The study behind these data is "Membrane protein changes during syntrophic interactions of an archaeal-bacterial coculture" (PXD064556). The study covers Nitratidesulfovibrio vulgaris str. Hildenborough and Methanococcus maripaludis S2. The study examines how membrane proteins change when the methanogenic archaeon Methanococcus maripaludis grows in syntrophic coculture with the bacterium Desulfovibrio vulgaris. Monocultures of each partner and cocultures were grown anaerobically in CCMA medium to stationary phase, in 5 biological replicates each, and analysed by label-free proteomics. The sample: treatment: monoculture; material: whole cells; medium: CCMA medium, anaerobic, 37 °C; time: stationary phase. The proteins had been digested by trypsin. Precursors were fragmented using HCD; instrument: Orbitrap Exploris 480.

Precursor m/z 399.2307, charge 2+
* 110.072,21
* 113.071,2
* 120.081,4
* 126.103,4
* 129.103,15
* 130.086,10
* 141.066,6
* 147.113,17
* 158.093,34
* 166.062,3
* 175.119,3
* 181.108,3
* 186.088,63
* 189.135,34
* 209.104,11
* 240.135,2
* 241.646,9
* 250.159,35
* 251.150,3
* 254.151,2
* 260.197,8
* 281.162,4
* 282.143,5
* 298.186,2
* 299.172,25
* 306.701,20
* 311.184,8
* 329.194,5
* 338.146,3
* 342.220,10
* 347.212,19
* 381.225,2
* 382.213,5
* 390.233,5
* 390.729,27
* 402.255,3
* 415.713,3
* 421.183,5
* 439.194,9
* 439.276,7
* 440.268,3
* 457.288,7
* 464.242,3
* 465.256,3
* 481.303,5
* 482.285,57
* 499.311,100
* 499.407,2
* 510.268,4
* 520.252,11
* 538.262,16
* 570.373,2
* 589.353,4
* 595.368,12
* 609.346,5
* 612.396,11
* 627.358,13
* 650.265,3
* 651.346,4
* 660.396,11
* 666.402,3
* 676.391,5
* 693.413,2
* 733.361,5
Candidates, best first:
* HAETVLK (99%)
Calculated mass: 796.4443 Da; Mass error: +3.2 ppm; Backbone bonds with an ion: 6 of 6; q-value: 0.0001; Protein match: YkgJ family cysteine cluster protein (MMP1117, Q6LY74); Precursor neutral mass: 796.447 Da
Ion assignments:
imm(H)	110.072
y1+	147.113
b5+	538.262
y1-H2O+	129.103
b5-H2O+	520.252
y6+	660.396
b2+	209.104
y1-NH3+	130.086
b4+	439.194
y2+	260.197
b4-H2O+	421.183
a5+	510.268
y5+	589.353
b6+	651.346
a2+	181.108
b3+	338.146